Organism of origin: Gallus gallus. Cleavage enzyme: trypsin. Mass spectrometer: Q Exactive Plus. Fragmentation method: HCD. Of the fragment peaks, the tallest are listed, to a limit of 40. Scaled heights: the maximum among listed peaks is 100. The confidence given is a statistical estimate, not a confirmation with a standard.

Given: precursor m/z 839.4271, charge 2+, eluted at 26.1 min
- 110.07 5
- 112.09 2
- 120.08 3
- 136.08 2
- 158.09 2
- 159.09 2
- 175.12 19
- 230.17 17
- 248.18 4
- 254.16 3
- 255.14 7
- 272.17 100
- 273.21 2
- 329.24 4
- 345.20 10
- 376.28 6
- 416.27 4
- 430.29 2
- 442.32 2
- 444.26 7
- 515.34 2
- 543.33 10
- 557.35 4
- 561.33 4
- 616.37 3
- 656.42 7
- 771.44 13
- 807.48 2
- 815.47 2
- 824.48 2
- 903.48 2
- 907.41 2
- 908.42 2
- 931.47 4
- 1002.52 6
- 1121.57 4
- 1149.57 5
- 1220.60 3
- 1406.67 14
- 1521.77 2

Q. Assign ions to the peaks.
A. R-NH3 immonium = 112.09, F immonium = 120.08, y1-NH3 = 158.09, y1 = 175.12, tag ion = 230.17, y2-H2O = 254.16, y2-NH3 = 255.14, y2 = 272.17, b1 = 345.20, a2 = 416.27, b2 = 444.26, a3 = 515.34, b3 = 543.33, b4 = 656.42, b5 = 771.44, a6 = 903.48, y8 = 907.41, y8 iso1 = 908.42, b6 = 931.47, b7 = 1002.52, b8 = 1149.57, b9 = 1220.60, b11 = 1406.67

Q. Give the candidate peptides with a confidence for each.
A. {"[+229.1629]-DVVLDC[+57.0215]AFAADPR": "almost certain"}

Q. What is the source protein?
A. Ig-like domain-containing protein (XAF1, A0A8V1ABU0), residues 94 to 106.

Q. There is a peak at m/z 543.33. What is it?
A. Peak at m/z 543.33, assigned b3: the first 3 residues (DVV), charge 1+.